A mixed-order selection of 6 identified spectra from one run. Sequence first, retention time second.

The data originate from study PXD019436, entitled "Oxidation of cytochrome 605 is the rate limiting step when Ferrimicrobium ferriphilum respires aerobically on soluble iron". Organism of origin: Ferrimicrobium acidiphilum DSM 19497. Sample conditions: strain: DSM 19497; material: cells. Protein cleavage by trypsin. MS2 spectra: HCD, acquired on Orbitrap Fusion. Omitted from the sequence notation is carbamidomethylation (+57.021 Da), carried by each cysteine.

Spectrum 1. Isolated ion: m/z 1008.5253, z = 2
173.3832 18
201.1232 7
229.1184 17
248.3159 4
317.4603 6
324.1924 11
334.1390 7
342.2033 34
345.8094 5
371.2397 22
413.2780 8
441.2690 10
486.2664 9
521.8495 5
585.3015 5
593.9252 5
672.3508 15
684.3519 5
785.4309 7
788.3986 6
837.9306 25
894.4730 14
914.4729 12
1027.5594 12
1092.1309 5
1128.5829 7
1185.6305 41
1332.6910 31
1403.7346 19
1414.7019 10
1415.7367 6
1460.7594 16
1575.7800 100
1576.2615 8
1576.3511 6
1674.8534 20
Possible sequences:
* EVLVN(+0.98)GAFGTIELWDPVR [near certain]
Marked peaks: a2 (201.1232) | b2 (229.1184) | b3-H2O (324.1924) | b3 (342.2033) | y3 (371.2397) | a4 (413.2780) | b4 (441.2690) | y4 (486.2664) | y5 (672.3508) | b7 (684.3519) | y6 (785.4309) | y14 2+ (788.3986) | y15 2+ (837.9306) | y16 2+ (894.4730) | y7 (914.4729) | y8 (1027.5594) | y10 (1185.6305) | y11 (1332.6910) | y12 (1403.7346) | y13 (1460.7594) | y14 (1575.7800) | y15 (1674.8534)
RT: 47.0 min

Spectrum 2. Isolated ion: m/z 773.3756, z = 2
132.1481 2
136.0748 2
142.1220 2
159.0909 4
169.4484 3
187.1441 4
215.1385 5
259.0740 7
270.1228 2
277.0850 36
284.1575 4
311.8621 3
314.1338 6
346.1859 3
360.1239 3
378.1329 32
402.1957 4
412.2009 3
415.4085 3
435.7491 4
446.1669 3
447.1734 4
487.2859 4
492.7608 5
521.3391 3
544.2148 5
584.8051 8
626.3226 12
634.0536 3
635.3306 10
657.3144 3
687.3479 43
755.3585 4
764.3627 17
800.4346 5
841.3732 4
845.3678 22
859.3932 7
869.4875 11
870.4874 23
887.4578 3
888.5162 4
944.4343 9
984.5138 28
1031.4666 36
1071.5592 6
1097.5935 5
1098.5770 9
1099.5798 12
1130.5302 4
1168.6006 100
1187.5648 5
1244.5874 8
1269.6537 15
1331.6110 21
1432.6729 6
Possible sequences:
* ITSGGVSVGDFDYTK [near certain]
Marked peaks: imm Y (136.0748) | a2 (187.1441) | b2 (215.1385) | b3-H2O (284.1575) | prec-H2O 2+ (764.3627) | y7 (845.3678) | y8 (944.4343) | y9 (1031.4666) | y10 (1130.5302) | y11 (1187.5648) | y12 (1244.5874) | y13 (1331.6110) | y14 (1432.6729)
RT: 30.4 min

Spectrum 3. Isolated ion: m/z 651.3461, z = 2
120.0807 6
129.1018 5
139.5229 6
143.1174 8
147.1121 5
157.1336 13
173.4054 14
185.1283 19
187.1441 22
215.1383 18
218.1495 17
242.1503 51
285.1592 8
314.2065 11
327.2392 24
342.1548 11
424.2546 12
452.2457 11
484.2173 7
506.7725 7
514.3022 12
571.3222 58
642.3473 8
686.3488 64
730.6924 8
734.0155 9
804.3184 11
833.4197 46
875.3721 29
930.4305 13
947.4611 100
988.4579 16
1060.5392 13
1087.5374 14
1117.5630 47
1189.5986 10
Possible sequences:
* LAGLNFDGPAQAK [near certain]
Marked peaks: imm F (120.0807) | y1-H2O (129.1018) | y1 (147.1121) | a2 (157.1336) | b2 (185.1283) | y2 (218.1495) | b3 (242.1503) | b5-NH3 (452.2457) | y5 (514.3022) | y6 (571.3222) | prec-H2O 2+ (642.3473) | y7 (686.3488) | y8 (833.4197) | y9-NH3 (930.4305) | y9 (947.4611) | y10 (1060.5392) | y11 (1117.5630)
RT: 30.1 min

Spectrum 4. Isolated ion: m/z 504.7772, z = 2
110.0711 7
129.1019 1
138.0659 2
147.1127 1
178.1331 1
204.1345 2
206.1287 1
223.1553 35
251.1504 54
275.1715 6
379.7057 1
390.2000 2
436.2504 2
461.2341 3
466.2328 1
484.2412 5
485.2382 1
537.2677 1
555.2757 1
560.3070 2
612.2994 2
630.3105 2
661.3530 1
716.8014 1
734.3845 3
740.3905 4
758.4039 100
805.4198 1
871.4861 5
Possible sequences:
* HLPTVADAGK [near certain]
Marked peaks: imm H (110.0711) | y1-H2O (129.1019) | y1 (147.1127) | y2 (204.1345) | a2 (223.1553) | b2 (251.1504) | y3 (275.1715) | y8 2+ (379.7057) | y4 (390.2000) | y9 2+ (436.2504) | y5 (461.2341) | internal PTVAD (484.2412) | internal PTVADA (555.2757) | y6 (560.3070) | y7 (661.3530) | b7 (734.3845) | y8-H2O (740.3905) | y8 (758.4039) | b8 (805.4198) | y9 (871.4861)
RT: 20.1 min

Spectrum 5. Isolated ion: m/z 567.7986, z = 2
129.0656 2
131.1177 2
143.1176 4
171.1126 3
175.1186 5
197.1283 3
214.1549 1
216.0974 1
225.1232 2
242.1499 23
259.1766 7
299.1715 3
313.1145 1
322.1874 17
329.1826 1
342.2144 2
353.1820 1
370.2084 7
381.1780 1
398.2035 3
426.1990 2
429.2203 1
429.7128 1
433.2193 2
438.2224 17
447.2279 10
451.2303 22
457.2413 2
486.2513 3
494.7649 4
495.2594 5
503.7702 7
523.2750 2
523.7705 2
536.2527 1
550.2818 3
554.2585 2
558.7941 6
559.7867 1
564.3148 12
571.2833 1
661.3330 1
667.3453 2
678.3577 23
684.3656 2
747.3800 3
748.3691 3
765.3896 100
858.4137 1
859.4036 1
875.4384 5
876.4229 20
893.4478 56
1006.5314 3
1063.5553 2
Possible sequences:
* AGLQSNIQ(+0.98)FR [near certain]
Marked peaks: b2 (129.0656) | internal GL-CO (143.1176) | internal GL (171.1126) | y1 (175.1186) | a3 (214.1549) | internal QS (216.0974) | b3 (242.1499) | internal GLQ (299.1715) | y2 (322.1874) | internal LQS (329.1826) | a4 (342.2144) | b4-NH3 (353.1820) | b4 (370.2084) | y3-H2O (433.2193) | y7-H2O 2+ (438.2224) | y7 2+ (447.2279) | y3 (451.2303) | b5 (457.2413) | y8-H2O 2+ (494.7649) | y8-NH3 2+ (495.2594) | y8 2+ (503.7702) | y9-H2O 2+ (523.2750) | y9-NH3 2+ (523.7705) | b6-NH3 (554.2585) | prec-H2O 2+ (558.7941) | y4 (564.3148) | b6 (571.2833) | y5-NH3 (661.3330) | b7-NH3 (667.3453) | y5 (678.3577) | b7 (684.3656) | y6-H2O (747.3800) | y6-NH3 (748.3691) | y6 (765.3896) | y7-H2O (875.4384) | y7-NH3 (876.4229) | y7 (893.4478) | y8 (1006.5314) | y9 (1063.5553)
RT: 27.7 min

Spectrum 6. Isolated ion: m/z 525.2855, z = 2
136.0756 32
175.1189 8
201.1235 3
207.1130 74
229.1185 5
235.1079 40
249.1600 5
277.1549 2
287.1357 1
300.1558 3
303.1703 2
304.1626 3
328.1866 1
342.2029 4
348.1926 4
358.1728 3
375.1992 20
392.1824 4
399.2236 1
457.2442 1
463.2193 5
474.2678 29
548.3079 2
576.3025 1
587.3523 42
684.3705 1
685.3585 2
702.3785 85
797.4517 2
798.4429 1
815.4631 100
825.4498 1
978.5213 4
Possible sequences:
* AYLDLVAER [near certain]
Marked peaks: imm Y (136.0756) | y1 (175.1189) | internal LD-CO (201.1235) | a2 (207.1130) | internal LD (229.1185) | b2 (235.1079) | internal YL-CO (249.1600) | internal YL (277.1549) | y2-NH3 (287.1357) | internal VAE (300.1558) | y2 (304.1626) | internal DLV (328.1866) | internal LDL (342.2029) | b3 (348.1926) | y3-NH3 (358.1728) | y3 (375.1992) | internal YLD (392.1824) | internal DLVA (399.2236) | y4-NH3 (457.2442) | b4 (463.2193) | y4 (474.2678) | a5 (548.3079) | b5 (576.3025) | y5 (587.3523) | y6-H2O (684.3705) | y6-NH3 (685.3585) | y6 (702.3785) | y7-H2O (797.4517) | y7-NH3 (798.4429) | y7 (815.4631) | y8 (978.5213)
RT: 31.2 min